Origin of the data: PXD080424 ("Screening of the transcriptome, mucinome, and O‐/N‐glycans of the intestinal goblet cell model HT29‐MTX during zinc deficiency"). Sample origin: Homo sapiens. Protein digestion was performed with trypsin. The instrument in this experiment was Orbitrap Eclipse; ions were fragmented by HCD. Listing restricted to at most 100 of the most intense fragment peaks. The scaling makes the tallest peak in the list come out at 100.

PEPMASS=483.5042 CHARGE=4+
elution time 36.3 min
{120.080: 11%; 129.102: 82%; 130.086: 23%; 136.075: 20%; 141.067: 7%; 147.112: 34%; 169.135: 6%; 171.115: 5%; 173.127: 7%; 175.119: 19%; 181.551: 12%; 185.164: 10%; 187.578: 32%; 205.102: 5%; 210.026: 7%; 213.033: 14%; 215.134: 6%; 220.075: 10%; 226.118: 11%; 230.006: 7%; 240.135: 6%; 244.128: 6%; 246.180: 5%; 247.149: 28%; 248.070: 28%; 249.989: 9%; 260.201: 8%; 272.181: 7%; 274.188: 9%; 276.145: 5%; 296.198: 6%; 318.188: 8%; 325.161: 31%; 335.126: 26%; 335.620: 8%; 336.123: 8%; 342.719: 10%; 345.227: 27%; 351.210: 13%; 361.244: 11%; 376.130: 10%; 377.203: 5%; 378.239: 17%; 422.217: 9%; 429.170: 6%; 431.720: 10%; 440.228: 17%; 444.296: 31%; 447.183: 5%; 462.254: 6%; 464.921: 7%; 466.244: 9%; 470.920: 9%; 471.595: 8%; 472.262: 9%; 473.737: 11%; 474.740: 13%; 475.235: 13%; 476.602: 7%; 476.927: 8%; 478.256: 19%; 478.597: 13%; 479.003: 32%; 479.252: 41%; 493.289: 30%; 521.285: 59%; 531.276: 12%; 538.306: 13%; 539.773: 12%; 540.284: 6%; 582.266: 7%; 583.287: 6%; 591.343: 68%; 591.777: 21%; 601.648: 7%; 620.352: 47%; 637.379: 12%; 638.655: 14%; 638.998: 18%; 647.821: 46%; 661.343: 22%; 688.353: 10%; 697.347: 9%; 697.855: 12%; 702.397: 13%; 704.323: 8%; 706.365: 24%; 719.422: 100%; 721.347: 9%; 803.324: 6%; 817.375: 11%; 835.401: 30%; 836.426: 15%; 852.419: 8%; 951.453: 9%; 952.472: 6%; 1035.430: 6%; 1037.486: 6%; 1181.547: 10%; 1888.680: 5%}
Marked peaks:
- 129.102: y1-H2O
- 130.086: y1-NH3
- 147.112: y1
- 260.201: y2
- 296.198: int(PVV)
- 325.161: b3-NH3
- 361.244: y3
- 422.217: b4-NH3
- 473.737: y8-NH3++
- 479.003: prec-H2O++++
- 479.252: prec-NH3++++
- 521.285: b5-NH3
- 538.306: b5
- 539.773: y9++
- 540.284: b10-NH3++
- 582.266: y10-H2O++
- 591.343: y5
- 601.648: y16+++
- 620.352: b6-NH3
- 637.379: b6
- 647.821: y11++
- 688.353: y6-H2O
- 697.347: y12++
- 697.855: y12++ isotope
- 706.365: y6
- 721.347: b13++
- 835.401: y7
- 1181.547: y10
ID: QGRPVVICDKEDTETIK
Posterior probability: 99%
Modifications: none
Elemental formula: C81H139N23O29S
Monoisotopic mass: 1929.9830 Da
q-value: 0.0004
Protein: Glutamine--fructose-6-phosphate aminotransferase [isomerizing] 1 (GFPT1, Q06210)
Taxon: Homo sapiens
Observed mass: 1929.988 Da
Stretches of unproven order: G2-V5, D9-K10